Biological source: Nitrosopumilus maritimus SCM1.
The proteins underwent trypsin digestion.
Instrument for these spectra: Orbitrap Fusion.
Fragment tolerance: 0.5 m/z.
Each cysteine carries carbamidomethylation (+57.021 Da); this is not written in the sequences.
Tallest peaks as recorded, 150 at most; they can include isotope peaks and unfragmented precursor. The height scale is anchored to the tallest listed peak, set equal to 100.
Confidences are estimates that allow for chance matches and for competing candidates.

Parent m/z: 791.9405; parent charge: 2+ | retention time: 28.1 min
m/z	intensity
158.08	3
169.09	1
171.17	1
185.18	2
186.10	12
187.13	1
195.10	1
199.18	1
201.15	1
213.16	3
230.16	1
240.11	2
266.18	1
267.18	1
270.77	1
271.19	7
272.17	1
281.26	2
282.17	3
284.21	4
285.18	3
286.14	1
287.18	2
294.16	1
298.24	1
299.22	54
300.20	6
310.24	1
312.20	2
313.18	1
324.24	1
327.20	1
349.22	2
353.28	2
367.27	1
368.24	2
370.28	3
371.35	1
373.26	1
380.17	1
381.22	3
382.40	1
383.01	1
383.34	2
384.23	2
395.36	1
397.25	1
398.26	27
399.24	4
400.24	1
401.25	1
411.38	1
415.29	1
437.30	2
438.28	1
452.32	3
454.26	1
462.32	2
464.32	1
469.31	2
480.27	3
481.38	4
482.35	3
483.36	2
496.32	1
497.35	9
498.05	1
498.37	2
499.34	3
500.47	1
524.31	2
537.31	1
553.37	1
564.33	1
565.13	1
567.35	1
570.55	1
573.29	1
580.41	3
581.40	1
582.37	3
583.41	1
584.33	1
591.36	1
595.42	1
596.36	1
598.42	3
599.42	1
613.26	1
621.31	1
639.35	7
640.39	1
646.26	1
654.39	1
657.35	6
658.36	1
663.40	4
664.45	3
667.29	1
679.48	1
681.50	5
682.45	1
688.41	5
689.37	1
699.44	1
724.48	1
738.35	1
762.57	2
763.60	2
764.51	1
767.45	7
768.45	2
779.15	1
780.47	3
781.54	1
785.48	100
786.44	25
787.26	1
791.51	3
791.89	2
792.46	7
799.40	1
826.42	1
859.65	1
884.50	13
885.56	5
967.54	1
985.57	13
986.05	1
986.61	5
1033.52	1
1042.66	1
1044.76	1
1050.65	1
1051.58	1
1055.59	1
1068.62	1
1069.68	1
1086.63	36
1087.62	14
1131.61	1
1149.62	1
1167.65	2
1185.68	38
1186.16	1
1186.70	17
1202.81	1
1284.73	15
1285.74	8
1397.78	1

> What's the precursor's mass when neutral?
1581.866 Da, from (m/z − 1.00728) × 2.

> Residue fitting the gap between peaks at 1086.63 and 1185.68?
The peaks are 99.05 apart, matching valine (V) with residue mass 99.07.

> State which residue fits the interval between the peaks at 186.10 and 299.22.
gap=113.12; residue=leucine or isoleucine (L/I); residue mass=113.08

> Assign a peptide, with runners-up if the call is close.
{"NALVVTTVPPELSDK": "near certain"}

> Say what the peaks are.
158.08 (a2) | 186.10 (b2) | 271.19 (a3) | 281.26 (b3-18) | 282.17 (b3-17) | 299.22 (b3) | 349.22 (y3) | 370.28 (a4) | 381.22 (b4-17) | 382.40 (b4-17 13C) | 398.26 (b4) | 399.24 (b4 13C) | 462.32 (y4) | 469.31 (a5) | 480.27 (b5-17) | 497.35 (b5) | 580.41 (b6-18) | 598.42 (b6) | 599.42 (b6 13C) | 681.50 (b7-18) | 688.41 (y6) | 689.37 (y6 13C) | 767.45 (y7-18) | 780.47 (b8-18) | 781.54 (b8-18 13C) | 785.48 (y7) | 786.44 (y7 13C) | 884.50 (y8) | 885.56 (y8 13C) | 985.57 (y9) | 1086.63 (y10) | 1087.62 (y10 13C) | 1185.68 (y11) | 1284.73 (y12) | 1285.74 (y12 13C)

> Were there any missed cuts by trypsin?
None.

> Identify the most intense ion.
That peak, m/z 785.48, is y7: the last 7 residues (PPELSDK), charge 1+.

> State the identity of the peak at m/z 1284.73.
Peak at m/z 1284.73, assigned y12: the last 12 residues (VVTTVPPELSDK), charge 1+.